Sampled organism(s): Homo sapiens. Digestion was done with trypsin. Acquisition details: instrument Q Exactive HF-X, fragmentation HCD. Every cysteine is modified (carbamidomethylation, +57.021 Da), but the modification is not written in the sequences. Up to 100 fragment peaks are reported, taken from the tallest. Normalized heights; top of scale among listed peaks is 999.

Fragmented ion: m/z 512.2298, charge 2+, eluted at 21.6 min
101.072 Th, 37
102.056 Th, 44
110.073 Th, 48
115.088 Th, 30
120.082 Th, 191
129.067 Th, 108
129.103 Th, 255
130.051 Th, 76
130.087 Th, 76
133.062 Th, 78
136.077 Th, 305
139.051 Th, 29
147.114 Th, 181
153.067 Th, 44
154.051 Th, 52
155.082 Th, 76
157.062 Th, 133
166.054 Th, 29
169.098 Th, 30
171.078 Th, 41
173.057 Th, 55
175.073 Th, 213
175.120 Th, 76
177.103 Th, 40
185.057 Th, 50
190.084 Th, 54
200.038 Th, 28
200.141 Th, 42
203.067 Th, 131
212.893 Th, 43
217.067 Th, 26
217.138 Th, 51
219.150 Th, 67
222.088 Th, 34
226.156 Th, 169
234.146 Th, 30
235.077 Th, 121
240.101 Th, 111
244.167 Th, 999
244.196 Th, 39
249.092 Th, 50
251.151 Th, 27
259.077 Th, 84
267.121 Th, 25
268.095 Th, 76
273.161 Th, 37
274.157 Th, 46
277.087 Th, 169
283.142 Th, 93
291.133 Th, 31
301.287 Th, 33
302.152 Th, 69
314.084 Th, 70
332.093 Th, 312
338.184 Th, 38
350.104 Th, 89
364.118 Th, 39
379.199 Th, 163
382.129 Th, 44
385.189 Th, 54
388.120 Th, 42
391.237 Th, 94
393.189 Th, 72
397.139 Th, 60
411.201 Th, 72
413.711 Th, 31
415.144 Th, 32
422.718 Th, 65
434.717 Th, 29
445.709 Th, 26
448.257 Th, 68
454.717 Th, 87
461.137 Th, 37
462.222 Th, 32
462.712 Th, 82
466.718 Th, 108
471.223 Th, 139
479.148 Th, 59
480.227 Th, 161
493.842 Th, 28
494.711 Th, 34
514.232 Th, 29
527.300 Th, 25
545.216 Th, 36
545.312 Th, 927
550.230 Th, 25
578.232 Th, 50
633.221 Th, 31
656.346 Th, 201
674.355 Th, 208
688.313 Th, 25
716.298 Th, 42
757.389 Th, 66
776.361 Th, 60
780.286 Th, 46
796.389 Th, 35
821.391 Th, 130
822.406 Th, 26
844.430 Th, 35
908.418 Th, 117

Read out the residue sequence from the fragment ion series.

Converting the precursor at m/z 512.2298 (2+) to neutral mass gives 1022.445 Da.

y ladder (C-terminus first), start = water + proton (19.018):
y1 147.114: +128.096 = K
y2 244.167: +97.053 = P
y3 391.237: +147.070 = F
y4 448.257: +57.020 = G
y5 545.312: +97.055 = P
y6 674.355: +129.043 = E
y7 821.391: +147.036 = M(+15.99)
y8 908.418: +87.027 = S
How far from the last y ion to MH+? 115.03 = tentatively D

Stepping through the b ions from the N-terminus, beginning from a proton (1.007):
b2 203.067: +202.060 = perhaps A + M, or D + S (order unknown)
b3 350.104: +147.037 = M(+15.99)
b4 479.148: +129.044 = E
b6 633.221: +154.073 = perhaps G + P (order unknown)
b7 780.286: +147.065 = F
Step from the final b ion to the whole peptide (MH+ - H2O): 225.16 = perhaps K + P (order unknown)

Result: [115.03 Da]SM[Oxidation]EPGFPK, incomplete where a mass is shown.

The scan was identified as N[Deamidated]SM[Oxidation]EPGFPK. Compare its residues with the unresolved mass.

115.03 Da is N[Deamidated], whose residues add up to 115.027.
Total: 1022.438 Da calculated, 1022.445 Da from the precursor.

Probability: 99%
Ions assigned:
* 147.114 = y1
* 244.167 = y2
* 391.237 = y3
* 448.257 = y4
* 545.312 = y5
* 273.161 = y5++
* 674.355 = y6
* 821.391 = y7
* 411.201 = y7++
* 908.418 = y8
* 454.717 = y8++
* 203.067 = b2
* 350.104 = b3
* 479.148 = b4
* 633.221 = b6
* 780.286 = b7
* 129.103 = y1-H2O
* 130.087 = y1-NH3
* 226.156 = y2-H2O
* 656.346 = y6-H2O
* 757.389 = y7-CH4SO
* 379.199 = y7-CH4SO++
* 844.430 = y8-CH4SO
* 422.718 = y8-CH4SO++
* 445.709 = y8-H2O++
* 185.057 = b2-H2O
* 332.093 = b3-H2O
* 461.137 = b4-H2O
* 716.298 = b7-CH4SO
* 175.073 = a2
* 480.227 = parent-CH4SO++
* 155.082 = int. PG
* 217.067 = int. SM[Oxidation]-H2O
* 235.077 = int. SM[Oxidation]
* 249.092 = int. M[Oxidation]E-CO
* 259.077 = int. M[Oxidation]E-H2O
* 277.087 = int. M[Oxidation]E
* 302.152 = int. PGF
* 364.118 = int. SM[Oxidation]E
* 102.056 = imm E
* 120.082 = imm F